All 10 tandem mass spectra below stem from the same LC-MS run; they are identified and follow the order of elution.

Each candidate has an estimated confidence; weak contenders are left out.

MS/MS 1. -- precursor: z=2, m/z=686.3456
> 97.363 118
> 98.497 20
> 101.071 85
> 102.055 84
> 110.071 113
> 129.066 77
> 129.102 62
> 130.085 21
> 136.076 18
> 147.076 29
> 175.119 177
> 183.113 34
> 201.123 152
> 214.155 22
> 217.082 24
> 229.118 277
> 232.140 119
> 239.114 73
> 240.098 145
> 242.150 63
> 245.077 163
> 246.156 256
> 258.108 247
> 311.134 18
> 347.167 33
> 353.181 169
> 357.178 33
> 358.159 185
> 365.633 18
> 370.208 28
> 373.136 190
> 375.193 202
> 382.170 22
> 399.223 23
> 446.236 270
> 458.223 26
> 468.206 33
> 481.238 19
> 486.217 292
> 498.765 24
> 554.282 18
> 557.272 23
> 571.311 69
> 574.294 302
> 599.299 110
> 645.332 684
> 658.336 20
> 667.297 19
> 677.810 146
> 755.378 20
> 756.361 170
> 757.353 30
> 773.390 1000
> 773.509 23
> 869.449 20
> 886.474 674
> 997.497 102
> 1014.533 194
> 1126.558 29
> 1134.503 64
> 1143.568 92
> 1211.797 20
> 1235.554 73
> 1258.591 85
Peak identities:
101.071,Imm-Q
102.055,Imm-E
175.119,y1
201.123,a2
214.155,int(QL-CO)
217.082,int(DE-CO)
229.118,b2
240.098,int(EQ-H2O)
242.150,int(QL)
245.077,int(DE)
246.156,y2
258.108,int(EQ)
358.159,b3
370.208,int(QLQ)
373.136,int(DEQ)
446.236,y4
458.223,a4
468.206,b4-H2O
486.217,b4
498.765,y9-H2O++
557.272,y5-NH3
571.311,a5
574.294,y5
599.299,b5
645.332,y6
755.378,y7-H2O
756.361,y7-NH3
773.390,y7
869.449,y8-NH3
886.474,y8
997.497,b9
1014.533,y9
1143.568,y10
1258.591,y11
Matches: {"LDEQLQAQAEAR": 0.99}
Calculated monoisotopic mass: 1370.6790 Da
Error: -1.7 ppm
Species: Paracoccus denitrificans
Neutral mass: 1370.677 Da

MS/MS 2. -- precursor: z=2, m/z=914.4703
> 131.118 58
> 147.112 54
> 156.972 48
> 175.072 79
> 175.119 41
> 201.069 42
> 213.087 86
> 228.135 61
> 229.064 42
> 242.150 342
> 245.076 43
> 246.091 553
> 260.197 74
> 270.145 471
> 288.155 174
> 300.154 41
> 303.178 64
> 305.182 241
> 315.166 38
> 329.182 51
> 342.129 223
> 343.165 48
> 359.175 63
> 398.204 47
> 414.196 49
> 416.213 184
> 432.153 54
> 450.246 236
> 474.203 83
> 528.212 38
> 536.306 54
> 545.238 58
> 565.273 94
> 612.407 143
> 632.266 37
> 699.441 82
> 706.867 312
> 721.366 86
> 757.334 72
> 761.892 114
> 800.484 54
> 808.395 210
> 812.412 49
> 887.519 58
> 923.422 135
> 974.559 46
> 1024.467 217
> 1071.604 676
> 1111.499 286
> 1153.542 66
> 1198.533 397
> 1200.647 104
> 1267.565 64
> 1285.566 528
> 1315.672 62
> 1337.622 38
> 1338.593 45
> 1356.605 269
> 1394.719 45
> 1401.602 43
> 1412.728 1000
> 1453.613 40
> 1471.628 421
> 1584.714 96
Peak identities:
147.112,y1
175.072,b2
213.087,int(PD)
242.150,int(LQ)
245.076,int(DE)
260.197,y2
270.145,b3-H2O
288.155,b3
329.182,int(SLQ)
342.129,int(PDE)
398.204,b4-H2O
416.213,b4
536.306,y11++
612.407,y6
699.441,y7
706.867,y14++
757.334,b7
761.892,y15-H2O++
800.484,y8
887.519,y9
974.559,y10
1071.604,y11
1111.499,b11-H2O
1200.647,y12
1315.672,y13
1394.719,y14-H2O
1412.728,y14
Matches: {"SSLQPDEPSSTSPAAILK": 0.99}
Calculated monoisotopic mass: 1826.9262 Da
Error: -0.1 ppm
Species: Paracoccus denitrificans
Neutral mass: 1826.926 Da
Looks chimeric with: MNIDASSSTDSGVDFGAR, 2+, precursor 915.40. Ions: y1 175.119, b2 246.091, y3 303.178, b3 359.175, y4 450.246, b4 474.203, b5 545.238, y5 565.273, b6 632.266, y7 721.366, y8 808.395, y9 923.422, y10 1024.467, y12 1198.533, y13 1285.566, y14 1356.605, y15 1471.628, y16 1584.714

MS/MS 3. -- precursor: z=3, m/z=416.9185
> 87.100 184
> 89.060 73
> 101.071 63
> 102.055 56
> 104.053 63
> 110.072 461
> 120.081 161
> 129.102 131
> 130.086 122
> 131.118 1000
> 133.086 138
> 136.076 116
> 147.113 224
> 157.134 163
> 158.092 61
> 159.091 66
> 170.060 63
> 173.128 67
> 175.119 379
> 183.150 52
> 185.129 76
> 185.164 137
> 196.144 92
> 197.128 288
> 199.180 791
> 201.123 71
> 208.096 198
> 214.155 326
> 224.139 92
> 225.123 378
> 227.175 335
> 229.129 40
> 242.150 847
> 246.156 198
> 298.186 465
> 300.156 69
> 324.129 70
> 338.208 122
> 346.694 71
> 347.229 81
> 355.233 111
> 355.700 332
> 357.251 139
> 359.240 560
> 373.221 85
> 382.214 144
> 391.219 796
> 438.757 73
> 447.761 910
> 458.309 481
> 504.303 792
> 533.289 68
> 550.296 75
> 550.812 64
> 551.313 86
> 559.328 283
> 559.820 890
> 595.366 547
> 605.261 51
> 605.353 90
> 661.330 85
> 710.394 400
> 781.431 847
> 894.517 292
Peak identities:
101.071,Imm-Q
110.072,Imm-H
157.134,int(LA-CO)
158.092,y1-NH3
175.119,y1
185.129,int(LA)
199.180,int(LL-CO)
214.155,a2
224.139,b2-H2O
225.123,b2-NH3
227.175,int(LL)
229.129,y2-NH3
242.150,b2
246.156,y2
298.186,y5++
300.156,int(LAD)
324.129,int(ADH)
338.208,b3-NH3
346.694,y6-H2O++
355.233,b3
355.700,y6++
359.240,y3
382.214,y7-H2O++
391.219,y7++
438.757,y8-H2O++
447.761,y8++
458.309,y4
504.303,y9++
559.328,y10-H2O++
559.820,y10-NH3++
595.366,y5
710.394,y6
781.431,y7
894.517,y8
Matches: {"LQLLADHVIAR": 0.99}
Calculated monoisotopic mass: 1247.7350 Da
Error: -1.1 ppm
Species: Paracoccus denitrificans
Neutral mass: 1247.734 Da

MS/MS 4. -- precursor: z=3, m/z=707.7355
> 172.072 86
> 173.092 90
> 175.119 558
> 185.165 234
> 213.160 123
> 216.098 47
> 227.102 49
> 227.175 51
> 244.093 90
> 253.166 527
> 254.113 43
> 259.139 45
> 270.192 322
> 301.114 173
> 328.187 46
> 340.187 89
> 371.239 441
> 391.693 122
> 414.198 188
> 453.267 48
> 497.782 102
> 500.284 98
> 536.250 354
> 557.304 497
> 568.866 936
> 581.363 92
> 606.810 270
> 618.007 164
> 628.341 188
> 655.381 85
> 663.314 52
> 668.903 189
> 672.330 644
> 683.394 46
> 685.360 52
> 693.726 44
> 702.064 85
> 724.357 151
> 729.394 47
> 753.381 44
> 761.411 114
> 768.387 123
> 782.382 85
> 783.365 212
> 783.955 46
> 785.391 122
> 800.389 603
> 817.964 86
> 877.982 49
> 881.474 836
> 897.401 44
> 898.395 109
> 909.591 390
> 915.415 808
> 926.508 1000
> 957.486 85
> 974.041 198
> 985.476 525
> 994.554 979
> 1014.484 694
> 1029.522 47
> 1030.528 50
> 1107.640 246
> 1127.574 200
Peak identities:
175.119,y1
253.166,b2-NH3
270.192,b2
568.866,y10++
606.810,b11++
618.007,y17+++
668.903,y12++
702.064,parent-NH3+++
761.411,b14++
783.955,y14++
785.391,b7
817.964,b15++
877.982,y16++
909.591,y8
926.508,y17++
957.486,a9
974.041,b18++
985.476,b9
Matches: {"LRPGMTEAEARPIVLQIAR": 0.99}
Calculated monoisotopic mass: 2120.1888 Da
Error: -2.0 ppm
Species: Paracoccus denitrificans
Neutral mass: 2120.185 Da
Looks chimeric with: GNELKPEIIIVDQDGEPVR, 3+, precursor 707.71. Ions: b2 172.072, b3 301.114, y3 371.239, b4 414.198, y4 500.284, y5 557.304, y6 672.330, b7 768.387, y7 800.389, b8 881.474, y8 915.415, b9 994.554, y9 1014.484, b10 1107.640, y10 1127.574

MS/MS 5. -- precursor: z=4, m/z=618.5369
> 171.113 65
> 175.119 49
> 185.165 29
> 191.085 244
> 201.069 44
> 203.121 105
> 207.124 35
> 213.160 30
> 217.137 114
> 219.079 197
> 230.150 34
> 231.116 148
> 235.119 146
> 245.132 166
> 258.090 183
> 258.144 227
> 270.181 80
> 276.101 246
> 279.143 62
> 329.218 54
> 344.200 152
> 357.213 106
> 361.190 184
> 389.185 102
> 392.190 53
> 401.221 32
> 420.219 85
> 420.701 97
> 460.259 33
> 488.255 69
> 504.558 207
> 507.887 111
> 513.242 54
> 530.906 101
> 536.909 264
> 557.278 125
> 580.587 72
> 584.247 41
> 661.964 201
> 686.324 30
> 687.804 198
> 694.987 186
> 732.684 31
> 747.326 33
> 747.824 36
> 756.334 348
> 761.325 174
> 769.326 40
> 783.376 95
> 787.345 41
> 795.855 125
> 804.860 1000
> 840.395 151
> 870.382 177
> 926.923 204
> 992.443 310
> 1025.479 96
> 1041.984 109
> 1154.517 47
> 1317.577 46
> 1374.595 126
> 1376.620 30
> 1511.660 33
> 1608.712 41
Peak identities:
171.113,int(GL)
175.119,y1
185.165,int(LV-CO)
191.085,a2
201.069,b2-H2O
203.121,int(VM-CO)
207.124,int(PH-CO)
213.160,int(LV)
217.137,int(ML-CO)
219.079,b2
231.116,int(VM)
235.119,int(PH)
245.132,int(ML)
258.090,b3-H2O
258.144,int(SGL)
270.181,int(GLV)
276.101,b3
279.143,y5++
344.200,int(LVM)
357.213,int(SGLV)
361.190,a4
389.185,b4
392.190,y7++
401.221,int(GLVM)
420.219,y4
420.701,y8++
460.259,a5
488.255,b5
504.558,y14+++
513.242,y10++
536.909,y15+++
557.278,y5
580.587,y16+++
584.247,int(PHGYE)
661.964,y18+++
686.324,y6
687.804,y13++
694.987,y19+++
732.684,y20+++
747.326,y14-H2O++
747.824,y14-NH3++
756.334,y14++
783.376,y7
795.855,y15-H2O++
804.860,y15++
840.395,y8
870.382,y16++
926.923,y17++
992.443,y18++
1025.479,y10
1041.984,y19++
1154.517,y11
1317.577,y12
1374.595,y13
1511.660,y14
1608.712,y15
Matches: {"MSGLVMLMPHGYEGQGPEHSSAR": 0.99}
Calculated monoisotopic mass: 2470.1192 Da
Error: -0.3 ppm
Species: Paracoccus denitrificans
Neutral mass: 2470.118 Da

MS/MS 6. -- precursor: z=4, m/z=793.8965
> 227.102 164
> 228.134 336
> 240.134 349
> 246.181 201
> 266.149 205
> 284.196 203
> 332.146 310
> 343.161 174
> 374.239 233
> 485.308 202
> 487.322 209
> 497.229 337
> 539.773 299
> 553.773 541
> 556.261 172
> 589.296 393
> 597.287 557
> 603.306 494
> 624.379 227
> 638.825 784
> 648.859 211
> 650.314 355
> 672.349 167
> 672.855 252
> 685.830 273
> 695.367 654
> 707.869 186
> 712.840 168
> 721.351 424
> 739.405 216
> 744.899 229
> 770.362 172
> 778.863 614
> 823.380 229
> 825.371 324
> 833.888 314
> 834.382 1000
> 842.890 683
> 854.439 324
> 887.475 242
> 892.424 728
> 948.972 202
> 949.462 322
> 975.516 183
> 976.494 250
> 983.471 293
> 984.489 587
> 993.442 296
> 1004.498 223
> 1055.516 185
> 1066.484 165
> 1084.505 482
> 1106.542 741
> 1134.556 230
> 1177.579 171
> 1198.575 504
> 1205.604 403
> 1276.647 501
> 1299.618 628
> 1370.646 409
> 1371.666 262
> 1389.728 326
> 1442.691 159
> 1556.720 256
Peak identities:
228.134,int(VQ)
246.181,y2
284.196,int(LVA)
343.161,int(VQD)
374.239,y3
485.308,b4
487.322,y4
497.229,b8++
553.773,b9++
603.306,b10++
624.379,y5
638.825,b11++
650.314,y11++
685.830,y12++
695.367,b12++
712.840,y13-NH3++
721.351,y13++
739.405,y6
744.899,b13++
770.362,y14-NH3++
778.863,y14++
833.888,y15-H2O++
834.382,y15-NH3++
842.890,y15++
854.439,y7
892.424,y16++
948.972,y17++
983.471,y8
984.489,y18++
993.442,b8
1106.542,b9
1198.575,y10
1205.604,b10
1276.647,b11
1299.618,y11
1370.646,y12
1389.728,b12
1556.720,y14
Matches: {"KKEVYDDDLVALVQDAATNTEDDHLQVK": 0.99}
Calculated monoisotopic mass: 3171.5572 Da
Error: -0.1 ppm
Species: Paracoccus denitrificans
Neutral mass: 3171.557 Da

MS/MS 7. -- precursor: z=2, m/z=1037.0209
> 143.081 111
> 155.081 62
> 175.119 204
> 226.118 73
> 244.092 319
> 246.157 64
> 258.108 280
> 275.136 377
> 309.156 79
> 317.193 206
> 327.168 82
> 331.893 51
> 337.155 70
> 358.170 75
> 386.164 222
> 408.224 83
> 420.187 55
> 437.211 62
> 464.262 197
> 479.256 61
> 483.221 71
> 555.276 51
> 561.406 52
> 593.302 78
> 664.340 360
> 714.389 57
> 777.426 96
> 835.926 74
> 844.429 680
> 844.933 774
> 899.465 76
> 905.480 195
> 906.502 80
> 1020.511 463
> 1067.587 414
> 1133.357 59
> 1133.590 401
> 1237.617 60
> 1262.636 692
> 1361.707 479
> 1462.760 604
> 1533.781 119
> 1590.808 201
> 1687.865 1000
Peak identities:
143.081,b2
155.081,int(PG)
175.119,y1
226.118,int(QP)
244.092,int(DQ)
246.157,y2
258.108,b3
317.193,y3
327.168,int(PGAT)
358.170,a4
386.164,b4
464.262,y4
483.221,b5
555.276,int(PGATVE)
593.302,y5
664.340,y6
777.426,y7
835.926,y16-NH3++
844.429,y16++
844.933,y16++ 13C
899.465,y17-H2O++
905.480,y8
1020.511,y9
1133.590,y10
1262.636,y11
1361.707,y12
1462.760,y13
1533.781,y14
1590.808,y15
1687.865,y16
Matches: {"AADQPGATVELDQIAEFAAR": 0.90}
Calculated monoisotopic mass: 2072.0174 Da
Error: +4.7 ppm
Species: Paracoccus denitrificans
Neutral mass: 2072.027 Da

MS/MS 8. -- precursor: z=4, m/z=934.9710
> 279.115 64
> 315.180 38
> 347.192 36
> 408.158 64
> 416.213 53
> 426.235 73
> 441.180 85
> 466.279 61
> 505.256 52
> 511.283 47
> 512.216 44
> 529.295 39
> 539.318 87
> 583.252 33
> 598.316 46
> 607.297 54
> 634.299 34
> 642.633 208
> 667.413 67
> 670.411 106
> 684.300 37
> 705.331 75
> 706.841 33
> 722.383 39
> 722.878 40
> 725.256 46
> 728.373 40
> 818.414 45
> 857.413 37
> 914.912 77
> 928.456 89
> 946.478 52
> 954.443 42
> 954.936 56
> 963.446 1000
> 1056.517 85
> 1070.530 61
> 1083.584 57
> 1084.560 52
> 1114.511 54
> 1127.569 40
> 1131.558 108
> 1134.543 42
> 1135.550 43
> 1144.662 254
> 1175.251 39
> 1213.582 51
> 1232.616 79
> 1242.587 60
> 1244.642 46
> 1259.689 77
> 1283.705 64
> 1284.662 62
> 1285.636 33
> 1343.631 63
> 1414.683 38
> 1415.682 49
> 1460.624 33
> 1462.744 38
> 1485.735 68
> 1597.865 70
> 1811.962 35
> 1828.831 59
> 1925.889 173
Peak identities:
315.180,int(WK)
416.213,b5
426.235,int(PVTGA)
441.180,int(PPMD)
466.279,y3
511.283,b6-H2O
512.216,int(PPMDA)
529.295,b6
539.318,int(PVTGAI)
583.252,int(PPMDAA)
598.316,b7-H2O
642.633,y16+++
728.373,y5
857.413,y6
914.912,y15++
928.456,y7
954.443,y16-H2O++
954.936,y16-NH3++
963.446,y16++
1056.517,y8
1127.569,b11-H2O
1134.543,y20++
1232.616,y22++
1242.587,y9
1343.631,y10
1414.683,y11
1415.682,y11 13C
1485.735,y12
1811.962,b18
1828.831,y15
1925.889,y16
Matches: {"LTGSGLSITEWKPVTGAIPPMDAATWQAEFDKYR": 0.90}
Calculated monoisotopic mass: 3735.8607 Da
Error: -1.5 ppm
Species: Paracoccus denitrificans
Neutral mass: 3735.855 Da
Looks chimeric with: M(ox)FEWDPYTLPIIAEK, 2+, precursor 934.96. Ions: y3 347.192, y6 670.411, b5 725.256, y10 1144.662, y11 1259.689

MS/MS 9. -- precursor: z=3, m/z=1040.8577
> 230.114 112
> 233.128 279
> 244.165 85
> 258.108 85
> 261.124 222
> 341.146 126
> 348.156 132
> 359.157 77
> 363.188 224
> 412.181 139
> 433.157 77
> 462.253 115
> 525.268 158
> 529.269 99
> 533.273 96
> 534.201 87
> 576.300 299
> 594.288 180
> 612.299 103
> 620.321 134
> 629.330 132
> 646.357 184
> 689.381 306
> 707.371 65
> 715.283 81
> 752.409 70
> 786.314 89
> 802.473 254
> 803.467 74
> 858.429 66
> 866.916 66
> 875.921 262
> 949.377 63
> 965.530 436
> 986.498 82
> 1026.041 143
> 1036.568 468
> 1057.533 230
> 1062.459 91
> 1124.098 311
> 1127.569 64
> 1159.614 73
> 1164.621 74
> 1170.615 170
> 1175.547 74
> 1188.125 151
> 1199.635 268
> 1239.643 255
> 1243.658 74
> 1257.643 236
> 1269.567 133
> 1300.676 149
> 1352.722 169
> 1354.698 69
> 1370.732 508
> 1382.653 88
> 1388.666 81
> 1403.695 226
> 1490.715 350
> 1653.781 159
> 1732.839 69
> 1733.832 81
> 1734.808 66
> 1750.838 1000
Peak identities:
230.114,int(EQ-CO)
233.128,int(PY-CO)
258.108,int(EQ)
261.124,int(PY)
341.146,int(PDQ)
348.156,int(PYS)
363.188,y3
412.181,int(PDQA)
462.253,y4
525.268,int(PDQAI)
529.269,b9++
533.273,int(KEQF)
576.300,y5
612.299,int(PDQAIS)
620.321,b11-H2O++
629.330,b11++
646.357,b5
689.381,y6
802.473,y7
858.429,b7
866.916,y15-H2O++
875.921,y15++
965.530,y8
986.498,b8
1036.568,y9
1057.533,b9
1170.615,b10
1199.635,y10
1239.643,b11-H2O
1257.643,b11
1300.676,y11
1352.722,b12-H2O
1370.732,b12
1403.695,y12
1490.715,y13
1653.781,y14
1732.839,y15-H2O
1733.832,y15-NH3
1750.838,y15
Matches: {"LKEQFPDQAISIPYSCTYAYLLNVSEK": 0.90}
Neutral mass: 3119.551 Da

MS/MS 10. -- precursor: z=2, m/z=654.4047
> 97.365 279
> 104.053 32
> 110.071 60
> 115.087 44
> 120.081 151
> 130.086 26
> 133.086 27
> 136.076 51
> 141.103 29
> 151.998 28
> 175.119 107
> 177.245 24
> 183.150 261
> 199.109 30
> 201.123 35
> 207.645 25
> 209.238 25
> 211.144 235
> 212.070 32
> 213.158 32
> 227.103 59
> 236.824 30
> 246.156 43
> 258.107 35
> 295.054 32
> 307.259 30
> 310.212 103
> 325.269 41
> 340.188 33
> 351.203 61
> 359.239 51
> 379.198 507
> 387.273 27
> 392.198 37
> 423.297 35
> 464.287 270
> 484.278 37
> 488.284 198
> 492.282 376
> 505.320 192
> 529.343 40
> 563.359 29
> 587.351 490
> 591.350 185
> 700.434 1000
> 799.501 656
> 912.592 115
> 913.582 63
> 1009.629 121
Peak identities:
175.119,y1
183.150,int(LP-CO)
211.144,int(LP)
213.158,int(LV)
246.156,y2
310.212,int(PLV)
359.239,y3
379.198,b4-NH3
423.297,int(LPLV)
488.284,y4
492.282,b5-NH3
505.320,y9++
587.351,y5
591.350,b6-NH3
700.434,y6
799.501,y7
912.592,y8
Matches: {"QGLPLVLVEIAR": 0.99}
Calculated monoisotopic mass: 1306.7973 Da
Error: -1.9 ppm
Species: Paracoccus denitrificans
Neutral mass: 1306.795 Da

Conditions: The sample analysed here came from Paracoccus denitrificans SD1. Sample details: material: cells. Protein cleavage by trypsin. MS instrument: Orbitrap Exploris 480 | fragmentation: HCD.